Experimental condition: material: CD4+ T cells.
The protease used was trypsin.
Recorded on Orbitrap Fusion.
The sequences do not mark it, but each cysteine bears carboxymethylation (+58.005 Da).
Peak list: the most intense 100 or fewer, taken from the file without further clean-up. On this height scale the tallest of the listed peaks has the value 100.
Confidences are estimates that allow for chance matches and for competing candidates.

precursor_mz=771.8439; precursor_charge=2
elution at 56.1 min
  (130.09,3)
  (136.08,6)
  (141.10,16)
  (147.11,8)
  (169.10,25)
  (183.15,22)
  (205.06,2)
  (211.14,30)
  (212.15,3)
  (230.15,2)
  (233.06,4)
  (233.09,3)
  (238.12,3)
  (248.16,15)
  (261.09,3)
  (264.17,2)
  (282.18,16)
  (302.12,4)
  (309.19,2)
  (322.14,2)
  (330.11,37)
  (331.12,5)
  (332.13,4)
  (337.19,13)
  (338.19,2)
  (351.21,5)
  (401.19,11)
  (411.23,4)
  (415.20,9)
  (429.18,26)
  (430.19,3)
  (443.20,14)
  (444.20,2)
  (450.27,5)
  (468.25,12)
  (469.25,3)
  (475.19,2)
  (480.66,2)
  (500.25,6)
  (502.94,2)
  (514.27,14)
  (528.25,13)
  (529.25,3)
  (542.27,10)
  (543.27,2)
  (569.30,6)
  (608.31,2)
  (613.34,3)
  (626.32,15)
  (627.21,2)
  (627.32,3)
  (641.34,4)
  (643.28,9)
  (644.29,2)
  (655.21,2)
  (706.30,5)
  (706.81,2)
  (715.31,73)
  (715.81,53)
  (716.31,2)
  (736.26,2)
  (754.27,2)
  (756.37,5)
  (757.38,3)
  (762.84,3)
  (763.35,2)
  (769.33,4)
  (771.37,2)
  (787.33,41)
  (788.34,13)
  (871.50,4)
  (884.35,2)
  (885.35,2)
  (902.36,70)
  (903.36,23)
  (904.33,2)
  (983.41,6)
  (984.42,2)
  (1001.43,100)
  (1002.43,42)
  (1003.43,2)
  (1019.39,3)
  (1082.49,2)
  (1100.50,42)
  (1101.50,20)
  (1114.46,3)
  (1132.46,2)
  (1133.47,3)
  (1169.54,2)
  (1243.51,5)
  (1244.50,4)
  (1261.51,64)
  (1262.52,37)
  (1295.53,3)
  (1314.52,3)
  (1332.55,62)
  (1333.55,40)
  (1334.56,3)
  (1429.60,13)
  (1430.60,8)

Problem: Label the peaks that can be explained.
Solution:
- 147.11: y_1+ +K
- 248.16: y_2+ +T
- 411.23: y_3+ +Y
- 468.25: y_4+ +G
- 569.30: y_5+ +T
- 626.32: y_6+ +G
- 787.33: y_7+ +C
- 902.36: y_8+ +D
- 1001.43: y_9+ +V
- 1100.50: y_10+ +V
- 1261.51: y_11+ +C
- 1332.55: y_12+ +A
- 1429.60: y_13+ +P
- 715.31: y_13++
- 211.14: b_2+ +LP
- 282.18: b_3+ +A
- 443.20: b_4+ +C
- 542.27: b_5+ +V
- 641.34: b_6+ +V
- 756.37: b_7+ +D
- 1132.46: b_11+
- 1295.53: b_12+ +Y
- 130.09: y_1-NH3+
- 230.15: y_2-H2O+
- 608.31: y_6-H2O+
- 769.33: y_7-H2O+
- 884.35: y_8-H2O+
- 983.41: y_9-H2O+
- 1082.49: y_10-H2O+
- 1243.51: y_11-H2O+
- 1314.52: y_12-H2O+
- 706.30: y_13-H2O++
- 264.17: b_3-H2O+
- 1114.46: b_11-H2O+
- 183.15: a_2+
- 415.20: a_4+
- 514.27: a_5+
- 613.34: a_6+
- 762.84: precursor-H2O++
- 141.10: internal PA-CO
- 169.10: internal PA
- 205.06: internal AC-CO
- 233.06: internal AC
- 261.09: internal CV
- 322.14: internal TGY
- 330.11: internal PAC
- 332.13: internal ACV
- 429.18: internal PACV
- 528.25: internal PACVV
- 643.28: internal PACVVD
- 136.08: Imm-Y
- 212.15: b_2+ isotope
- 331.12: internal PAC isotope
- 430.19: internal PACV isotope
- 444.20: b_4+ isotope
- 469.25: y_4+ isotope
- 543.27: b_5+ isotope
- 627.32: y_6+ isotope
- 706.81: y_13-H2O++ isotope
- 715.81: y_13++ isotope
- 716.31: y_13++ 2nd isotope
- 763.35: precursor-H2O++ isotope
- 788.34: y_7+ isotope
- 885.35: y_8-H2O+ isotope
- 903.36: y_8+ isotope
- 984.42: y_9-H2O+ isotope
- 1002.43: y_9+ isotope
- 1003.43: y_9+ 2nd isotope
- 1101.50: y_10+ isotope
- 1133.47: b_11+ isotope
- 1262.52: y_11+ isotope
- 1333.55: y_12+ isotope
- 1334.56: y_12+ 2nd isotope
- 1430.60: y_13+ isotope

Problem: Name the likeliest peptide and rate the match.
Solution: LPACVVDCGTGYTK [0.99]

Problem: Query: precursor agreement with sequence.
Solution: Compared with the calculated m/z (771.8444), the error amounts to -0.6 ppm.